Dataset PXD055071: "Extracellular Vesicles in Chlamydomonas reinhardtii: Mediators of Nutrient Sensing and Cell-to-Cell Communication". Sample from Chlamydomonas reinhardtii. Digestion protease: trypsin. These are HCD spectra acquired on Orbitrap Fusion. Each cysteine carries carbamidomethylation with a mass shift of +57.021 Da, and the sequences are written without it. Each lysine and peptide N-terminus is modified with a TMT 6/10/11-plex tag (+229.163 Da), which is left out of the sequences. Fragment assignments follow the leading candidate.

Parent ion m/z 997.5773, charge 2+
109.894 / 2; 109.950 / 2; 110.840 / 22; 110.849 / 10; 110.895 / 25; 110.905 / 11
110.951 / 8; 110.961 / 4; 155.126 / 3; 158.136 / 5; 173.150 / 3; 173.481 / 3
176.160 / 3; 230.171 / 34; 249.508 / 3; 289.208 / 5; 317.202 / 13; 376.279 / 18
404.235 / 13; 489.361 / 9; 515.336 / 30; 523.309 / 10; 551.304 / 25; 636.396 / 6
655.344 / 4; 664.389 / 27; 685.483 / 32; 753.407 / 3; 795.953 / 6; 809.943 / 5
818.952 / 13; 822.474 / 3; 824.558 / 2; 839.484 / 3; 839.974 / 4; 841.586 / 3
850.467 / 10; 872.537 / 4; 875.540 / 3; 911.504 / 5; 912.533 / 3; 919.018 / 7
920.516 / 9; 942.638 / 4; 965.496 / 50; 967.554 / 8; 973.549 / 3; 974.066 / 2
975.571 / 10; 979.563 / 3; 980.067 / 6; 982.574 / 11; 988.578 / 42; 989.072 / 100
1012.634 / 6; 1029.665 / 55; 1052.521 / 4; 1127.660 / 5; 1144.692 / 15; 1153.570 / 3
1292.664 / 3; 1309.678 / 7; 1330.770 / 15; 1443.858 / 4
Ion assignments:
mz,ion
376.279,y1
489.361,y2
685.483,y4
841.586,y5
942.638,y6
1029.665,y7
515.336,y7 2+
1144.692,y8
1330.770,y9
1443.858,y10
839.484,y12 2+
317.202,b1
404.235,b2
551.304,b3
664.389,b4
850.467,b5
965.496,b6
1052.521,b7
1153.570,b8
1309.678,b9
655.344,b9 2+
753.407,b11 2+
809.943,b12 2+
824.558,y5-NH3
1012.634,y7-NH3
1127.660,y8-NH3
1292.664,b9-NH3
289.208,a1
523.309,a3
636.396,a4
822.474,a5
988.578,parent-H2O 2+
989.072,parent-NH3 2+
230.171,whole tag
Top hit: SSFLWDSTRPVLK
Confidence: 99%
Could also be: none close
Mass error: -0.1 ppm | Share of listed intensity explained: 74% | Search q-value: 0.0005 | Source protein: Pherophorin-C3 protein (CHLRE_06g278162v5, Q3HTK4) | Location: 370-382 | Protein's organism: Chlamydomonas reinhardtii | Order not shown by the fragments: P10-V11